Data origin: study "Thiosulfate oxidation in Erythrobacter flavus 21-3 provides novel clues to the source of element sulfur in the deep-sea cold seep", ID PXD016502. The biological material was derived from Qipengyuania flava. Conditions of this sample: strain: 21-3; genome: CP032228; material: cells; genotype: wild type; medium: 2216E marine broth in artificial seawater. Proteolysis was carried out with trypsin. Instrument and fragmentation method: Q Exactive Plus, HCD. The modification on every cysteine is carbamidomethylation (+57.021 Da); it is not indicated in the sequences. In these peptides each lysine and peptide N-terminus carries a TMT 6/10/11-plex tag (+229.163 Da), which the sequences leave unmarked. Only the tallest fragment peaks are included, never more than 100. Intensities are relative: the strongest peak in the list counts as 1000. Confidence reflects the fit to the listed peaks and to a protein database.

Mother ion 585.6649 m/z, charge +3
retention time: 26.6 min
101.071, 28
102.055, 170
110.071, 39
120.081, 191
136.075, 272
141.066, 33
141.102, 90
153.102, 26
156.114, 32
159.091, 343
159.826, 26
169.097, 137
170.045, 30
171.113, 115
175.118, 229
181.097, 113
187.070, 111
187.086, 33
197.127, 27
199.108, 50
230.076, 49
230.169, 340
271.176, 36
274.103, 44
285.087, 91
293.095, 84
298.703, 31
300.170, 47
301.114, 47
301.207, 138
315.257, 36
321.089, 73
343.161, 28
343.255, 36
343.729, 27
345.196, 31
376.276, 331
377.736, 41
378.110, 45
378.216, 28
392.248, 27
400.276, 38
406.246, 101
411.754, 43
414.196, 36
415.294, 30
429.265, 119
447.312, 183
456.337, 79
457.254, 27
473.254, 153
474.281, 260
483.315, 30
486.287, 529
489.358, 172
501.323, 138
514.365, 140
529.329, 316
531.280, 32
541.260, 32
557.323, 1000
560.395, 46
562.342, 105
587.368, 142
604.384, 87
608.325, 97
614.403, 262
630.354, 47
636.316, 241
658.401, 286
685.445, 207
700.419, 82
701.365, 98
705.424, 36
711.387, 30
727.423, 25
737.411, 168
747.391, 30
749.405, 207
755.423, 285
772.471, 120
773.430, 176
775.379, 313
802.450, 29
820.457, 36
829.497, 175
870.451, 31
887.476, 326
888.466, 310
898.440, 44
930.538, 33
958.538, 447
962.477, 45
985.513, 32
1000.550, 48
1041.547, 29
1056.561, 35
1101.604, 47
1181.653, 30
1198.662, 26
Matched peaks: 101.071 -> Q immonium; 159.091 -> W immonium; 175.118 -> y1; 230.169 -> tag ion; 271.176 -> y2-NH3; 301.114 -> internal NDA; 301.207 -> b1; 343.161 -> internal LND; 378.216 -> y6-H2O++; 414.196 -> internal LNDA; 429.265 -> b2; 457.254 -> y3-NH3; 474.281 -> y3; 486.287 -> b3; 529.329 -> a4; 541.260 -> internal PTLND; 557.323 -> b4; 587.368 -> y4; 658.401 -> y5; 737.411 -> b6-H2O; 755.423 -> b6; 773.430 -> y6; 870.451 -> y7-NH3; 887.476 -> y7; 1000.550 -> y8; 1101.604 -> y9; 1198.662 -> y10
Plausible peptides:
  AQGAPTLNDAIWLR - near certain
PTMs: only the fixed ones | Calculated mass: 1753.9678 Da | Precursor error: +2.9 ppm | Matched intensity: 42% | Backbone bonds with an ion: 12 of 13 | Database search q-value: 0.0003 | Precursor neutral mass: 1753.973 Da